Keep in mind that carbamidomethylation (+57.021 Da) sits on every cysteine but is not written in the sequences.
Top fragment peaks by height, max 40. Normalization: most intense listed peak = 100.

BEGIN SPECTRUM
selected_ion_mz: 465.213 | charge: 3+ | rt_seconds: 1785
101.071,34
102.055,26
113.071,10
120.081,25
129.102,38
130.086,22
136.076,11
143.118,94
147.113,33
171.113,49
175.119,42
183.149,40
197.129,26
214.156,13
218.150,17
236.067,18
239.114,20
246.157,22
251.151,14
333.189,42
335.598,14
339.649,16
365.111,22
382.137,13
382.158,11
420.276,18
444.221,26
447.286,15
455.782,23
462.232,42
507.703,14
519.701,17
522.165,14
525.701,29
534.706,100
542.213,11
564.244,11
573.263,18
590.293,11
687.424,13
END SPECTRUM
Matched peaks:
175.119: y1 +R
246.157: y2 +A
333.189: y3 +S
462.232: y4 +E
590.293: y5 +Q
171.113: b2 +VA
444.221: y4-H2O
573.263: y5-NH3
143.118: a2
101.071: Q immonium
102.055: E immonium
Best match: VAPLGAELQESAR plus an iron(III) ion in place of three protons (+52.911 Da), site not determined - highly likely, 90%
Taxon: Mus musculus

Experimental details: The sample originates from Mus musculus. Experimental condition: material: blood plasma. The proteins were cleaved with trypsin. Fragmentation technique: HCD.